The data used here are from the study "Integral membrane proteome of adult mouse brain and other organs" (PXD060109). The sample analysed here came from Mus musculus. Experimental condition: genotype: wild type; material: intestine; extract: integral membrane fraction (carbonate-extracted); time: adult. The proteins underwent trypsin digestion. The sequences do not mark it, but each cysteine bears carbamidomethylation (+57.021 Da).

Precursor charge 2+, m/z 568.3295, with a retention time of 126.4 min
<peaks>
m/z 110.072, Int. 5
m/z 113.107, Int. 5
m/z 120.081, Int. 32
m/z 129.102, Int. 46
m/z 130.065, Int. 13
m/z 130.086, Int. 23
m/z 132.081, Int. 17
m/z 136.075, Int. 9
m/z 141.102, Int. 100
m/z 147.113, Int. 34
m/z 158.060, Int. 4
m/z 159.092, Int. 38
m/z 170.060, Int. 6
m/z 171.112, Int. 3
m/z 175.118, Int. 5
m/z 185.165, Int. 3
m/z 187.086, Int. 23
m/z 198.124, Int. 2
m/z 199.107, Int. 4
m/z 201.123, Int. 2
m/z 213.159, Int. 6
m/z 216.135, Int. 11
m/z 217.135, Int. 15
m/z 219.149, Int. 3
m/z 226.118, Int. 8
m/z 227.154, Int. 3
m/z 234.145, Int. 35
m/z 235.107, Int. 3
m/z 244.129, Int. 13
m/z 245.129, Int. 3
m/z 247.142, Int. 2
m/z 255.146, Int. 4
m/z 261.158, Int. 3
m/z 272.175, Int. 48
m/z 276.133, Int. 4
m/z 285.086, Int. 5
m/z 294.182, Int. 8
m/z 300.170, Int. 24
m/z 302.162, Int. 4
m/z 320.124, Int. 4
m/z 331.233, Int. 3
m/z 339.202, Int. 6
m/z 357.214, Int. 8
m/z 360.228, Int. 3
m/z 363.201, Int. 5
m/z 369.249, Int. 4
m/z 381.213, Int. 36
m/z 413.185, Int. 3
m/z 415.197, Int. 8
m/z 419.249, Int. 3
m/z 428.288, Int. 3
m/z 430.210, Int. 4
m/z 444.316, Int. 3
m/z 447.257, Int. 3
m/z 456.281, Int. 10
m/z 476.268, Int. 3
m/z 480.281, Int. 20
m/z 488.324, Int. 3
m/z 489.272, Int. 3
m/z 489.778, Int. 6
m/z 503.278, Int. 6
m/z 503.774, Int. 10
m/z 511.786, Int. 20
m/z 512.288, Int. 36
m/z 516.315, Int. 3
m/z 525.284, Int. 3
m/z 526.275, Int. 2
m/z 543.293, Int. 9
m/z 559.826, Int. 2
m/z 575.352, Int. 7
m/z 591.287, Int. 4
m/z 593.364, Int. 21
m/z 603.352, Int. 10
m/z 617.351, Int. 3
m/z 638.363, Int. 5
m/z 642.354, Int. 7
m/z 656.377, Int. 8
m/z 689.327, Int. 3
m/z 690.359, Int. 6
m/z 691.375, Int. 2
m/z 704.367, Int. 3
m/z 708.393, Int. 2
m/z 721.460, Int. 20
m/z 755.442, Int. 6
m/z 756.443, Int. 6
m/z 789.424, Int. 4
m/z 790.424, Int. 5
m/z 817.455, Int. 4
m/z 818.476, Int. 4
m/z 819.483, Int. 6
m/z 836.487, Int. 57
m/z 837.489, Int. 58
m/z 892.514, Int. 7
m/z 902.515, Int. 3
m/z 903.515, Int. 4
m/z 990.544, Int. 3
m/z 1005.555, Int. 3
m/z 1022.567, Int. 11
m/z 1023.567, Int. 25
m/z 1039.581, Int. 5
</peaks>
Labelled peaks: 120.081 imm(F); 129.102 y1-H2O+; 130.086 y1-NH3+; 147.113 y1+; 159.092 imm(W); 185.165 int(LV-CO); 213.159 int(LV); 216.135 y2-H2O+; 219.149 int(VF-CO); 234.145 y2+; 235.107 int(FS); 244.129 int(DK); 247.142 int(VF); 272.175 a2+; 300.170 b2+; 357.214 int(DKL); 360.228 int(LVF); 363.201 y3-H2O+; 381.213 y3+; 415.197 b3+; 430.210 int(WDK); 447.257 int(LVFS); 456.281 int(DKLV); 480.281 y4+; 488.324 int(KLVF); 503.278 y8-NH3++; 511.786 y8++; 525.284 b4-H2O+; 543.293 b4+; 575.352 y5-H2O+; 593.364 y5+; 638.363 b5-H2O+; 656.377 b5+; 721.460 y6+; 755.442 b6+; 818.476 y7-H2O+; 836.487 y7+; 837.489 y7+ iso1; 902.515 b7+; 1022.567 y8+
Leading candidate: LWDKLVFSK
Reliability: confident, 99%
Calculated mass: 1134.6437 Da
Bonds covered: 8 of 8
Organism: Mus musculus
Specificity: one end was not made by the enzyme